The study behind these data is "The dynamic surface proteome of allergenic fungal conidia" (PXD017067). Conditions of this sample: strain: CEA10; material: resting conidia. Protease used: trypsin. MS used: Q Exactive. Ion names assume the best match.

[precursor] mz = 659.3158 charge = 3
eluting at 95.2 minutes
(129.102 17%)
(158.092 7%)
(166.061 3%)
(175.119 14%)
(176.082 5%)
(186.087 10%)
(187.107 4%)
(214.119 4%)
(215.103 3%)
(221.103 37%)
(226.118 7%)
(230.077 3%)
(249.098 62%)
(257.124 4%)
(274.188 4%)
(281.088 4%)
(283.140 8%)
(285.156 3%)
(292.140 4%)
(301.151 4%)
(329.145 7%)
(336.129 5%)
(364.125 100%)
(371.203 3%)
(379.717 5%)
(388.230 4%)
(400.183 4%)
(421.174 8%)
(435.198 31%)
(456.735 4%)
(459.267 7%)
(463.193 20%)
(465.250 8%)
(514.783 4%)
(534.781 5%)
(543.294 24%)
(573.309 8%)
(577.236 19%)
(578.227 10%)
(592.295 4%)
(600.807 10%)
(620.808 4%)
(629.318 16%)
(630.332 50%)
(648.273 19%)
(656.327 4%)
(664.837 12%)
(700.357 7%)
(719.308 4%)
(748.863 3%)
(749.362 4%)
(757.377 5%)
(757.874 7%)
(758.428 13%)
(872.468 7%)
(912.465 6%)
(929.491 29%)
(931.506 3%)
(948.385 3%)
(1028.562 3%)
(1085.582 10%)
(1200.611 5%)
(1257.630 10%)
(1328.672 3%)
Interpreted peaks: 329.145 [y2 +FY]; 186.087 [b2 +GQ]; 620.808 [b11++]; 948.385 [y7-NH3]; 158.092 [a2]
Leading candidate: GQQPLPAYRNDFYPFY
Reliability: 0.30
Alternative assignments: none found
Observed mass: 1974.926 Da